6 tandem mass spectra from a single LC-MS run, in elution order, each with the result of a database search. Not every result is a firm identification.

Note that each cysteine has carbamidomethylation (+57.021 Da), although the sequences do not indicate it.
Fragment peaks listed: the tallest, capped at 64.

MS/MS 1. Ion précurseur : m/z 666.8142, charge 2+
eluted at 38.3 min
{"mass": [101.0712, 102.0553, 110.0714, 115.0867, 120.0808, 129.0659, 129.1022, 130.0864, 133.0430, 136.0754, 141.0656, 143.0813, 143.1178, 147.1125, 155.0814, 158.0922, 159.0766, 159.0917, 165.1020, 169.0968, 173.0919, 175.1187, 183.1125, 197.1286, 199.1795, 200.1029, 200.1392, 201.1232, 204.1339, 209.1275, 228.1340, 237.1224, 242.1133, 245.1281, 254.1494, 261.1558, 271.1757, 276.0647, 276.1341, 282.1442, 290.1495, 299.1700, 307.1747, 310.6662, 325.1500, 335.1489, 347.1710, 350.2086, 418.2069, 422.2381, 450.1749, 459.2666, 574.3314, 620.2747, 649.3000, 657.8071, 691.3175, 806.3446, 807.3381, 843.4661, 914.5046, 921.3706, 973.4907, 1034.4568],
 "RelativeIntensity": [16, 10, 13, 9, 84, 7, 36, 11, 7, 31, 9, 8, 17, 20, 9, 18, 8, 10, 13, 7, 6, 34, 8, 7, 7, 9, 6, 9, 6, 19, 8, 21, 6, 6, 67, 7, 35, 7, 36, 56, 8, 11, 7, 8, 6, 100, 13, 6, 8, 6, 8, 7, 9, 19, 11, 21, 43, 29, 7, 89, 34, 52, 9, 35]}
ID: none found
Precursor neutral mass: 1331.614 Da

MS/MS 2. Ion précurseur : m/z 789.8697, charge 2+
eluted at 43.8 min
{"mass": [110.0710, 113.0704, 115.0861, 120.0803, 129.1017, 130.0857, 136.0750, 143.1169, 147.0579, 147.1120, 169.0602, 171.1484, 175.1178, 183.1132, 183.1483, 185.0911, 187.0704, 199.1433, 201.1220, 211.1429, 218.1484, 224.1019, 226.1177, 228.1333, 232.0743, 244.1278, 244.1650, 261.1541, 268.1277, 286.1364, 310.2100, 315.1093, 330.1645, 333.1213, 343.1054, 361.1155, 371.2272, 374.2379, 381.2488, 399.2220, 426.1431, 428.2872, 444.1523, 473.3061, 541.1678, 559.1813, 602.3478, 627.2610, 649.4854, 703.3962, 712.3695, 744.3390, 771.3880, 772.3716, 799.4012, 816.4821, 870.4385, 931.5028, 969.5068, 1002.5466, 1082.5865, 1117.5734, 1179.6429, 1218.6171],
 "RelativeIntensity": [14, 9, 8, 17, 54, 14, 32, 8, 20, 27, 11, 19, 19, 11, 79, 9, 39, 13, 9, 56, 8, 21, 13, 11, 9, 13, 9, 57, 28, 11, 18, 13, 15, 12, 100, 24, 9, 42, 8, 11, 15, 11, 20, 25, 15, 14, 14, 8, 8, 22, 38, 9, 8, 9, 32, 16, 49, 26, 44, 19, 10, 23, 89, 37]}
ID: unidentified
Precursor neutral mass: 1577.725 Da

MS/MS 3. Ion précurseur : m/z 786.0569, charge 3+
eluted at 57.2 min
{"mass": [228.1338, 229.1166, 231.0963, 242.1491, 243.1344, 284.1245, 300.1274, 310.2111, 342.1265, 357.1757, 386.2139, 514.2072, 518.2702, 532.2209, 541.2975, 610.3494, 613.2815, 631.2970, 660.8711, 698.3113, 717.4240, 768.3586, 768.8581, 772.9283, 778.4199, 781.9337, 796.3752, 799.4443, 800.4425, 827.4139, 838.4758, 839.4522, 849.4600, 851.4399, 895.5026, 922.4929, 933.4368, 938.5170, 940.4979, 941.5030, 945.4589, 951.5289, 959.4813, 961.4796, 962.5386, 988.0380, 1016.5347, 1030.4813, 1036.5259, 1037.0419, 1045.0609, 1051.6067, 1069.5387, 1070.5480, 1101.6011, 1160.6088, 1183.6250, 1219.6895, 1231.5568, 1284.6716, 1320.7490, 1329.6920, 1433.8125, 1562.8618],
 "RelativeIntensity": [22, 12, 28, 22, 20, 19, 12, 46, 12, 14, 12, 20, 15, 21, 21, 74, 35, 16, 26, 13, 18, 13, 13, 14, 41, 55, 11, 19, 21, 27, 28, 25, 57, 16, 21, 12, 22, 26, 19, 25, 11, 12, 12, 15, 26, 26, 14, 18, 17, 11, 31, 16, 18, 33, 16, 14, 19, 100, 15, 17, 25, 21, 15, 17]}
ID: not identified
Precursor neutral mass: 2355.149 Da

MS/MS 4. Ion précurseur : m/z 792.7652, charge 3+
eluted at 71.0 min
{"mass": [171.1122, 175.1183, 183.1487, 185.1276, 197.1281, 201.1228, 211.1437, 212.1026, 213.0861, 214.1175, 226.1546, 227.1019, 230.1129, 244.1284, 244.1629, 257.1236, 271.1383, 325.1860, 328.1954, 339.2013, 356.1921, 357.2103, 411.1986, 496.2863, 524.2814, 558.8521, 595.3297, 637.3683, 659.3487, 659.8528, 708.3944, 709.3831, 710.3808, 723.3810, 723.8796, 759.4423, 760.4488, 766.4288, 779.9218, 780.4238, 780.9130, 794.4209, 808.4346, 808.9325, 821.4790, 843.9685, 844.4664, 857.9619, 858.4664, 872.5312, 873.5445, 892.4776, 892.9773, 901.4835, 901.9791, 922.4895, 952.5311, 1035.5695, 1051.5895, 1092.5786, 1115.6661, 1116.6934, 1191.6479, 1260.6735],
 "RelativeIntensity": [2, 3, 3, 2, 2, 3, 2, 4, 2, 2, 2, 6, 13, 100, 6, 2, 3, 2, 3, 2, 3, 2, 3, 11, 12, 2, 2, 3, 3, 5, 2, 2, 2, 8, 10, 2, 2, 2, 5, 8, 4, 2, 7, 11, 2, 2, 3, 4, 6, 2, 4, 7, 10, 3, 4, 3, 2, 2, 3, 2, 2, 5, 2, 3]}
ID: no reliable match
Precursor neutral mass: 2375.274 Da

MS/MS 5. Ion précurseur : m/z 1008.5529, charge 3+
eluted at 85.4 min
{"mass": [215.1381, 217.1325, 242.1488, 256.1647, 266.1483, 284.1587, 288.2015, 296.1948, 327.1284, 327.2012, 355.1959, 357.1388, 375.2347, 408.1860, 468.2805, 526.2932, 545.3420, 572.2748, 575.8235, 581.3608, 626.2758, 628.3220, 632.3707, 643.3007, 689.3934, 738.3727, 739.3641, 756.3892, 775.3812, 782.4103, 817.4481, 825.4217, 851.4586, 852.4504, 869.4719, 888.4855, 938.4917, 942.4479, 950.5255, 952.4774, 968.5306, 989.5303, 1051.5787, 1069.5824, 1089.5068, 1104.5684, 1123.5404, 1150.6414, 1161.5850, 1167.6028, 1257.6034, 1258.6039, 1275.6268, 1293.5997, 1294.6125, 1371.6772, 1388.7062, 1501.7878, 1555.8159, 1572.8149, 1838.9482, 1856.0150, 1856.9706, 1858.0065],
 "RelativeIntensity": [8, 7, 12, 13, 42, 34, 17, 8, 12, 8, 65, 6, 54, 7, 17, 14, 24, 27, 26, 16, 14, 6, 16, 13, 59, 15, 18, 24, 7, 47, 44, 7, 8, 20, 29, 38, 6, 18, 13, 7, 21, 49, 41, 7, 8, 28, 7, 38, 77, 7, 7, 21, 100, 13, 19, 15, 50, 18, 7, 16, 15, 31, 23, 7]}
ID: no reliable match
Precursor neutral mass: 3022.637 Da

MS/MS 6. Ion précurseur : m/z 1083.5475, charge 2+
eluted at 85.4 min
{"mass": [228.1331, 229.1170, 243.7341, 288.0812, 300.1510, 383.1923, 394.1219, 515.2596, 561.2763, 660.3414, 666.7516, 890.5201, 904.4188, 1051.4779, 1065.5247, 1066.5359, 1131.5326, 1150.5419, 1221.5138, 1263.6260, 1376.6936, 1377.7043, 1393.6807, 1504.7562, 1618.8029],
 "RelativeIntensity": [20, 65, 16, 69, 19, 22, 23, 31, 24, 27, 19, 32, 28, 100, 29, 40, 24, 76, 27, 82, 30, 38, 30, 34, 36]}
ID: not identified
Precursor neutral mass: 2165.080 Da

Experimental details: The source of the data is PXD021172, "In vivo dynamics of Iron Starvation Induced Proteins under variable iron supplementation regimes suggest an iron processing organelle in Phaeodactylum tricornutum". This one is from Phaeodactylum tricornutum. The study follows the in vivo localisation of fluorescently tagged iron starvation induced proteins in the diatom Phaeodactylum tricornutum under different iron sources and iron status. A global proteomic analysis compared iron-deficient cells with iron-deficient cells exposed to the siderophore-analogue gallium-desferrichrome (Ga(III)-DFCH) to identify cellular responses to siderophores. Sample details: material: cells. The digestion used trypsin. The mass spectrometer used for acquisition was Q Exactive Plus.